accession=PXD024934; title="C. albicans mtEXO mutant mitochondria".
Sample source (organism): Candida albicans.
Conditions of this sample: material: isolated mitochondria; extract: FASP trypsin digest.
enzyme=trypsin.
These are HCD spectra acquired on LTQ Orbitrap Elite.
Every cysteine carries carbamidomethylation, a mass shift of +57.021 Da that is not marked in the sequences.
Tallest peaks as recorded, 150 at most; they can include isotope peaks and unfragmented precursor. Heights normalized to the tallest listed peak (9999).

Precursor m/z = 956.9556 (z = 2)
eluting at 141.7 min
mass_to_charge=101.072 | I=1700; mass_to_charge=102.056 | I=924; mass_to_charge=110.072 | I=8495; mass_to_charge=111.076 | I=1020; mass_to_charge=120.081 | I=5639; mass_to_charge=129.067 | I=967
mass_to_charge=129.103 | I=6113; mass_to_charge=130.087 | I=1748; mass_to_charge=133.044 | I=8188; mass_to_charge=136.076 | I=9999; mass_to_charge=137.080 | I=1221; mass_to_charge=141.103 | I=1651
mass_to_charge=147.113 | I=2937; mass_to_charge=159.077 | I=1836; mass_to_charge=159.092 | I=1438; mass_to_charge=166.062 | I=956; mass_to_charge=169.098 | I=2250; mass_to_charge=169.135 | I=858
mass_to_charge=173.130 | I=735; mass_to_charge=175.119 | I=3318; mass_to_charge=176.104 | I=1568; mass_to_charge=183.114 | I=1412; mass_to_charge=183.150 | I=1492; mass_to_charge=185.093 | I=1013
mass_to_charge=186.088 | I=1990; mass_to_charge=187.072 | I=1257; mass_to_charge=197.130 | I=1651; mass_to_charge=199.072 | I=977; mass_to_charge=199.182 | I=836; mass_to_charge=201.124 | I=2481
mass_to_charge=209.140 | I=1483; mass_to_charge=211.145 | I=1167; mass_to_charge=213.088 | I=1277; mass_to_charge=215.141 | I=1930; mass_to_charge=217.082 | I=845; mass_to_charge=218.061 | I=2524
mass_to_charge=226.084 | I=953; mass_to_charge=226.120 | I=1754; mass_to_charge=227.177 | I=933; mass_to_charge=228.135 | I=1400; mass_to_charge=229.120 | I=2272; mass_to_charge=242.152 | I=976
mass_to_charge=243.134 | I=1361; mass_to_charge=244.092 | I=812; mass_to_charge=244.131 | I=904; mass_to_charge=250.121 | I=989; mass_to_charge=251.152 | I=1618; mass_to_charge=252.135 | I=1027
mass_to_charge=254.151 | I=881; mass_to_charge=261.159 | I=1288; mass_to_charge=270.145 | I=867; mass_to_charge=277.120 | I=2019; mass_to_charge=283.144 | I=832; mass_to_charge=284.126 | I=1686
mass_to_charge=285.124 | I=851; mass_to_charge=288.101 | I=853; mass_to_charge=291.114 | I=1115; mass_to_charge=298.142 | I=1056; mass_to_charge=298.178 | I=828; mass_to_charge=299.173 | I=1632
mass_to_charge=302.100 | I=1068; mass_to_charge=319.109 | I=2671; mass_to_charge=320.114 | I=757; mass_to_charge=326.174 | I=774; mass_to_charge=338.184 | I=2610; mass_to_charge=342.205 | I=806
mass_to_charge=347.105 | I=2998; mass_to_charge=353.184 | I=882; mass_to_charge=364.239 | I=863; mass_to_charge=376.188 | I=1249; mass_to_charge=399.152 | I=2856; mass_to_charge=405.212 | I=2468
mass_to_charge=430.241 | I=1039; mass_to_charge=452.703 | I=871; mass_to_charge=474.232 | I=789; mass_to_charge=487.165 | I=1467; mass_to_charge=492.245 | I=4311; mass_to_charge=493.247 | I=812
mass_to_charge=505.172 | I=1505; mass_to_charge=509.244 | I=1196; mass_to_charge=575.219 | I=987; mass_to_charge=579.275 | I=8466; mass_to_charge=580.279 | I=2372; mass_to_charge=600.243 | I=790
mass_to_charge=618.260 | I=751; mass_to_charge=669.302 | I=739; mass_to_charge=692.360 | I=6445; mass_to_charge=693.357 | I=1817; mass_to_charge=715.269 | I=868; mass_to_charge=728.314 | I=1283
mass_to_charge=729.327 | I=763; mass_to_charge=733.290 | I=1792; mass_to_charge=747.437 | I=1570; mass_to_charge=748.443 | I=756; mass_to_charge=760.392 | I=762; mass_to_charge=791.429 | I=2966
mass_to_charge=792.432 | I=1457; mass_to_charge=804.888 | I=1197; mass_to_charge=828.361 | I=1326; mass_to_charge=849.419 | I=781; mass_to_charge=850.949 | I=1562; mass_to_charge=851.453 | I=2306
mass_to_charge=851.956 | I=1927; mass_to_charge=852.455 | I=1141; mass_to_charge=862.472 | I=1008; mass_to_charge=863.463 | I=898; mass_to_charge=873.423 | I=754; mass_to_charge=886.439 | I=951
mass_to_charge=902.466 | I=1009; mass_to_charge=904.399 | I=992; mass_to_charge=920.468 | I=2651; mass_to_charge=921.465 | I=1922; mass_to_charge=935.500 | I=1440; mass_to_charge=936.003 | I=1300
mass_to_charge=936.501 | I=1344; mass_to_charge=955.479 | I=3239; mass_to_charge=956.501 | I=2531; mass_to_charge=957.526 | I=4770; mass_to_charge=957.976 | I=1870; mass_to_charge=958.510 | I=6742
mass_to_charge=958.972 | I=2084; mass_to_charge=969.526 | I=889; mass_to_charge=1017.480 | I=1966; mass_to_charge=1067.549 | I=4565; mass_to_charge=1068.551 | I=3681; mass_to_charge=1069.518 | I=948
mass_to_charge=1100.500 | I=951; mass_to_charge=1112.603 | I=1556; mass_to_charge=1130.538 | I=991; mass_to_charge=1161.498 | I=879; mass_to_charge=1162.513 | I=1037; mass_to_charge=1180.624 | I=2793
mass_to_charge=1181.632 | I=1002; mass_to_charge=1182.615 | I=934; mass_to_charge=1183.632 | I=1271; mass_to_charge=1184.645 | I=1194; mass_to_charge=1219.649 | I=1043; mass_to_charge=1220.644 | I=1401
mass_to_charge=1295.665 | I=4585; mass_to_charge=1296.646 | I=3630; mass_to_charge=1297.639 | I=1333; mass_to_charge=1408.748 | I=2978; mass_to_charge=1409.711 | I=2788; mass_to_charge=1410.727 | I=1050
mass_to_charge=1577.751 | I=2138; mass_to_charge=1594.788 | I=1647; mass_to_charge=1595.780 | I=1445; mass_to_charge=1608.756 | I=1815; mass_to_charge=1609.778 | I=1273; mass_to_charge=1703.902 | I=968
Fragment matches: 147.11 [y1 +K], 261.16 [y2 +N], 405.21 [y4 +GS], 492.25 [y5 +S], 579.28 [y6 +S], 692.36 [y7 +L], 791.43 [y8 +V], 920.47 [y9 +E], 1067.55 [y10 +F], 1180.62 [y11 +L], 1295.67 [y12 +D], 1408.75 [y13 +L], 1594.79 [y15 +GE], 159.08 [b2 +TG], 319.11 [b3 +C], 505.17 [b5 +GE], 618.26 [b6 +L], 733.29 [b7 +D], 129.10 [y1-H2O], 130.09 [y1-NH3], 244.13 [y2-NH3], 474.23 [y5-H2O], 902.47 [y9-H2O], 760.39 [y14-H2O 2+], 487.17 [b5-H2O], 600.24 [b6-H2O], 715.27 [b7-H2O], 828.36 [b8-H2O], 291.11 [a3], 342.21 [internal LDL], 347.11 [internal CGE], 376.19 [internal DLF], 102.06 [imm E], 120.08 [imm F], 133.04 [imm C(cam)], 320.11 [b3 M+1], 493.25 [y5 M+1], 580.28 [y6 M+1], 693.36 [y7 M+1], 792.43 [y8 M+1], 921.47 [y9 M+1], 1068.55 [y10 M+1], 1181.63 [y11 M+1], 1595.78 [y15 M+1]
Top candidate: TGCGELDLFEVLSSGSNK
Confidence: confident, 99%
Modifications: only the fixed ones
Calculated mass: 1911.8884 Da
Bond coverage: 14 of 17
Protein match: Probable circularly permuted 1,3-beta-glucanase TOS1 (TOS1, A0A1D8PJA8)